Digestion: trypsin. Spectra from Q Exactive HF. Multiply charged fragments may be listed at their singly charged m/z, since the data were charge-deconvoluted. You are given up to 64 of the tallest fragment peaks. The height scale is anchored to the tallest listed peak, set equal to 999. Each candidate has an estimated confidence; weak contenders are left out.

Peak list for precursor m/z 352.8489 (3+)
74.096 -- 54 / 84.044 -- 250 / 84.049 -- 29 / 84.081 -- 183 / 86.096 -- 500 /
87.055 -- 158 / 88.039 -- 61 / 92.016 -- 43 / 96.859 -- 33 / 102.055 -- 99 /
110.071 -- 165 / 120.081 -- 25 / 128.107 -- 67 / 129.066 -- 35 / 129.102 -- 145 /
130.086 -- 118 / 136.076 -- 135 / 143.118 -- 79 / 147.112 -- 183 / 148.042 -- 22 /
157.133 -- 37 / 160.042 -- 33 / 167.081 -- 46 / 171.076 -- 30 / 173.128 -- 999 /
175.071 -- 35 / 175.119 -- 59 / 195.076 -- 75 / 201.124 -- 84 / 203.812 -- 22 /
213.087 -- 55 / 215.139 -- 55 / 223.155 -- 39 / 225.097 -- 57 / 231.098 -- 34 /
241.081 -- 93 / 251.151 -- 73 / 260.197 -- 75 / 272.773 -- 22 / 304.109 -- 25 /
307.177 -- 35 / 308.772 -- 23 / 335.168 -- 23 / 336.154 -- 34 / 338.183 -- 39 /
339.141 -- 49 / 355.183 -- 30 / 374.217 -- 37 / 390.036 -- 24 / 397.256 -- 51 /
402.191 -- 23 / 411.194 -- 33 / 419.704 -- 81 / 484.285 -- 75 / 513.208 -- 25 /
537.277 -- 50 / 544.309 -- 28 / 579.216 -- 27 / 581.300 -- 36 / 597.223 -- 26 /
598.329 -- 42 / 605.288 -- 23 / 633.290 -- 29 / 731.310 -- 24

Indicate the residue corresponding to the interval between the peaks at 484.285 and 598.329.
The match is asparagine (N): gap 114.044, residue mass 114.043.

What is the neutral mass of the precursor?
With 1.00728 as the proton mass, (m/z − 1.00728) × 3 = 1055.525 Da.

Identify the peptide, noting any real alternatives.
SLEENSHLK (prob. 99%)

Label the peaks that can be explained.
147.112 → y1
260.197 → y2
397.256 → y3
484.285 → y4
598.329 → y5
201.124 → b2
129.102 → y1-H2O
130.086 → y1-NH3
581.300 → y5-NH3
355.183 → y6-H2O++
419.704 → y7-H2O++
173.128 → a2
223.155 → int HL-CO
225.097 → int SH
251.151 → int HL
338.183 → int SHL
339.141 → int NSH
84.044 → imm(E-H2O)
84.081 → imm(K-NH3)
86.096 → imm(L/I)
87.055 → imm(N)
102.055 → imm(E)
110.071 → imm(H)